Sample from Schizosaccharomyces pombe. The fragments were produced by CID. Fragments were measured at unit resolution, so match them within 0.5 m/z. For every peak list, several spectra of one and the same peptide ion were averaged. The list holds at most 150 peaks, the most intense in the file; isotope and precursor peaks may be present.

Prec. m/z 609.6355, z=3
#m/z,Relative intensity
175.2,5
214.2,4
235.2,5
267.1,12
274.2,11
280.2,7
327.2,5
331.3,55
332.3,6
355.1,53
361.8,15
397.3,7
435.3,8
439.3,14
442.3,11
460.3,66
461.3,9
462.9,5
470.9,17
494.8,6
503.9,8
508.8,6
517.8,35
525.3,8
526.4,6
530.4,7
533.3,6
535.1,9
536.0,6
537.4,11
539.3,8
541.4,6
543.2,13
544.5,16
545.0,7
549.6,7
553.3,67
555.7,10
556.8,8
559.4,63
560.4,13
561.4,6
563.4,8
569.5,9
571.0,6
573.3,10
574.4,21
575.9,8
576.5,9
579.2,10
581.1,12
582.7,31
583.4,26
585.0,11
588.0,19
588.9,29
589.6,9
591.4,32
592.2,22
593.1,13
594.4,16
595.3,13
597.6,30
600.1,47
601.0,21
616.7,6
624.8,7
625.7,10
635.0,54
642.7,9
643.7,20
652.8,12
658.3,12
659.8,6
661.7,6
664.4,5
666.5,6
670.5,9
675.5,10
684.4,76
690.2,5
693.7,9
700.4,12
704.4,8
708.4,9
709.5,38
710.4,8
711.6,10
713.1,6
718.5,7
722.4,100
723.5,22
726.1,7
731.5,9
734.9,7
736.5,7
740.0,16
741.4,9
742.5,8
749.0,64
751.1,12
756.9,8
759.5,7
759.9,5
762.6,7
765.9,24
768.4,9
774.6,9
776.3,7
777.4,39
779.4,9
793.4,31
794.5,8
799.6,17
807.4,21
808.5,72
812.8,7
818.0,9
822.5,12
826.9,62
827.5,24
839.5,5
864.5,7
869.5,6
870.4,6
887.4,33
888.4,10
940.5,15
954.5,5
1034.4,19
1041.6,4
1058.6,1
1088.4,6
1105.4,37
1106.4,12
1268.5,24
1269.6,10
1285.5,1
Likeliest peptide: VNIDTDTQFAYVEGVR 99%
Cleavages seen: 15 of 15; From protein: Fructose-bisphosphate aldolase (fba1, P36580); Location: 285-300; Protein's organism: Schizosaccharomyces pombe; Stretches of unproven order: none
Annotated peaks:
- 175.2: y1+
- 274.2: y2+
- 331.3: y3+
- 460.3: y4+
- 559.4: y5+
- 280.2: y5++
- 722.4: y6+
- 361.8: y6++
- 793.4: y7+
- 397.3: y7++
- 940.5: y8+
- 470.9: y8++
- 535.1: y9++
- 693.7: y12++
- 751.1: y13++
- 807.4: y14++
- 864.5: y15++
- 214.2: b2+
- 327.2: b3+
- 543.2: b5+
- 658.3: b6+
- 759.5: b7+
- 887.4: b8+
- 1034.4: b9+
- 517.8: b9++
- 1105.4: b10+
- 553.3: b10++
- 1268.5: b11+
- 635.0: b11++
- 684.4: b12++
- 749.0: b13++
- 777.4: b14++
- 826.9: b15++
- 541.4: y5-H2O+
- 704.4: y6-H2O+
- 525.3: b5-H2O+
- 741.4: b7-H2O+
- 870.4: b8-NH3+
- 508.8: b9-H2O++
- 675.5: b12-H2O++
- 740.0: b13-H2O++
- 768.4: b14-H2O++
- 818.0: b15-H2O++
- 442.3: b4+ or y4-H2O+
- 461.3: y4+ M+1
- 560.4: y5+ M+1
- 723.5: y6+ M+1
- 794.5: y7+ M+1
- 888.4: b8+ M+1
- 1106.4: b10+ M+1
- 1269.6: b11+ M+1